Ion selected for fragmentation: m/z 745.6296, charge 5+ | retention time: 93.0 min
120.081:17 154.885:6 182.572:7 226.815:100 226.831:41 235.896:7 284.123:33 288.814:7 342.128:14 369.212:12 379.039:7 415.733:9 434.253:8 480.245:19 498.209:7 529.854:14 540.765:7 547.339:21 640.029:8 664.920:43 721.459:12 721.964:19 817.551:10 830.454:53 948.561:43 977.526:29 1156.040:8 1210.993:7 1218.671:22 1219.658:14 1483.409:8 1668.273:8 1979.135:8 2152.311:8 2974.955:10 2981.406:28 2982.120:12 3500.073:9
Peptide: (tmtpro)-ELPADFIQPDAITIPDEIIGNVAAVPIRK(tmtpro)
Confidence in the match: high, 90%
Mods: a TMTpro tag on the N-terminus and a TMTpro tag on K29
Calculated monoisotopic mass: 3723.1108 Da
Intensity explained: 49%
Cleavages seen: 10 of 28
From protein: Putative flp pilus assembly protein CpaB (CpaB, Q6MRH1)
Protein positions: 66-94
Explained peaks: 120.081 immonium F; 284.123 int(PAD); 342.128 int(PDE); 434.253 b1; 529.854 y7²⁺; 547.339 b2; 664.920 y10²⁺; 721.459 y11²⁺; 721.964 y11²⁺ M+1; 817.551 y4; 830.454 b5; 948.561 y15²⁺; 977.526 b6; 1218.671 b8

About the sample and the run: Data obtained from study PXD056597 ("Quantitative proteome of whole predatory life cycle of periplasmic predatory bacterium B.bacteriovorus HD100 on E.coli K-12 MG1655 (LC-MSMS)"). Sample source (organism): Bdellovibrio bacteriovorus HD100. Experimental condition: strain: HD100 and K-12 MG1655; material: cell pellet; genotype: wild type; medium: Ca/HEPES buffer. The digesting enzyme was trypsin. Acquisition instrument: Orbitrap Fusion Lumos.